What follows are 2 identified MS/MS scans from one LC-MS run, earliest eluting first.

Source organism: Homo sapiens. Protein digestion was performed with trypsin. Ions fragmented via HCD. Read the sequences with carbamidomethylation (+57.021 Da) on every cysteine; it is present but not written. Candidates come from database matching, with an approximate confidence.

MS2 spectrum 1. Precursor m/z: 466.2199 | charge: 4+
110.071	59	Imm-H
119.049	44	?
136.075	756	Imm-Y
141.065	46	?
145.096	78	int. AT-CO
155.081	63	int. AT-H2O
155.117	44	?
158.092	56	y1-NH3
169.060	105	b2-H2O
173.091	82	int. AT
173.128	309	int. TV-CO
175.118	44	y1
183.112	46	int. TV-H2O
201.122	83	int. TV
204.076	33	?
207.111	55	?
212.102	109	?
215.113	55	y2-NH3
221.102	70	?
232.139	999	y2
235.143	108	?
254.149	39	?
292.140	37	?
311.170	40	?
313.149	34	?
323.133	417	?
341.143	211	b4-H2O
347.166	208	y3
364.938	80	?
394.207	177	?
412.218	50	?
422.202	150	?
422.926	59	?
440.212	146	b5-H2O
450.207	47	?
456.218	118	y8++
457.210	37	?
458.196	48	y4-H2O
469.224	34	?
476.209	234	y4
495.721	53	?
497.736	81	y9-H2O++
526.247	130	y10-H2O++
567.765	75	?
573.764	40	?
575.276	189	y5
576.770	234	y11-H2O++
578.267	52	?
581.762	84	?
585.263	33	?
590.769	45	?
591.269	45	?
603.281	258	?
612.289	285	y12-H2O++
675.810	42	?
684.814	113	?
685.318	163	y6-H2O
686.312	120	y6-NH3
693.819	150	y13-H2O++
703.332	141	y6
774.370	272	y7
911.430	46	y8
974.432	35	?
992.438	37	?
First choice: EGATVYATGTHAQVEDGR
ID confidence: 0.90
Could also be: none in contention
Species: Homo sapiens

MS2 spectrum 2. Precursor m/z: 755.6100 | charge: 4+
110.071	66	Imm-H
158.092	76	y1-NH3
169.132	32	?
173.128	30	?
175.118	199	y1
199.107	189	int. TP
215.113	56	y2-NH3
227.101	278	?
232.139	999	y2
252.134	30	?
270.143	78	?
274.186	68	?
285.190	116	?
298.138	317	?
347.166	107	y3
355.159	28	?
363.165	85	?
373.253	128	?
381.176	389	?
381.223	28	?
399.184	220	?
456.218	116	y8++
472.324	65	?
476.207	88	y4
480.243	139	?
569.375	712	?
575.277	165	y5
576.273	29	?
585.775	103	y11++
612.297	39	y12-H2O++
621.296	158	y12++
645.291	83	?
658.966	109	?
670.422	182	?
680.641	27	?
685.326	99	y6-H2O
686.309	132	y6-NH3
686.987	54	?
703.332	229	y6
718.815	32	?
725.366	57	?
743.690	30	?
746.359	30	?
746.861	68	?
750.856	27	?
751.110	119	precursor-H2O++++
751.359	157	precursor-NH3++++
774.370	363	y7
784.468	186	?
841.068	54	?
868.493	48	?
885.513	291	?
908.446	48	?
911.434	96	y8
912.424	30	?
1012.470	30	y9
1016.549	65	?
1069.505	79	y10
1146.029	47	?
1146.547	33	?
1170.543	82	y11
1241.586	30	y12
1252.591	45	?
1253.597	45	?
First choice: CMTNTPVVVREGATVYATGTHAQVEDGR
ID confidence: 0.90
Could also be: none in contention
Species: Homo sapiens